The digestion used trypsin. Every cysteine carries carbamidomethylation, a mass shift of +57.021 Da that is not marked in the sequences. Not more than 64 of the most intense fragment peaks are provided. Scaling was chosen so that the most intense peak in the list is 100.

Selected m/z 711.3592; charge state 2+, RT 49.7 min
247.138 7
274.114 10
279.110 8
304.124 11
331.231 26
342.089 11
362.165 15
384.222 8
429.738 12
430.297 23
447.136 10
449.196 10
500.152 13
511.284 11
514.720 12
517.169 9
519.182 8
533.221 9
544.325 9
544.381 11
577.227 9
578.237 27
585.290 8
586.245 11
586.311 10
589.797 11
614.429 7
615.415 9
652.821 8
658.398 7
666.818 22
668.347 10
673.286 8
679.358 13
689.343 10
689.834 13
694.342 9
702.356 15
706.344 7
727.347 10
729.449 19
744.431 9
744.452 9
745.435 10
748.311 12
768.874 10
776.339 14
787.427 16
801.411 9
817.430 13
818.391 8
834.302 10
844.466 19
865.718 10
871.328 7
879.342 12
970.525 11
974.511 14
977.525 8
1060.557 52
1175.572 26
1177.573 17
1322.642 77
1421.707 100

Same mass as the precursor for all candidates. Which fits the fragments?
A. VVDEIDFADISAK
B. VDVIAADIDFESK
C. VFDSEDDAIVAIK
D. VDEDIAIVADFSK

C. b and y ions that find a matching peak: 2 for A, 1 for B, 12 for C and 1 for D.

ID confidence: confident, 99%
Interpreted peaks: 247.138: b2+, 331.231: y3+, 362.165: b3+, 430.297: y4+, 447.136: internal-DSED, 449.196: b4+, 578.237: b5+, 614.429: y6+, 652.821: y12-H2O++, 702.356: precursor-H2O++, 729.449: y7+, 844.466: y8+, 879.342: b8+, 1060.557: y10+, 1175.572: y11+, 1322.642: y12+, 1421.707: precursor+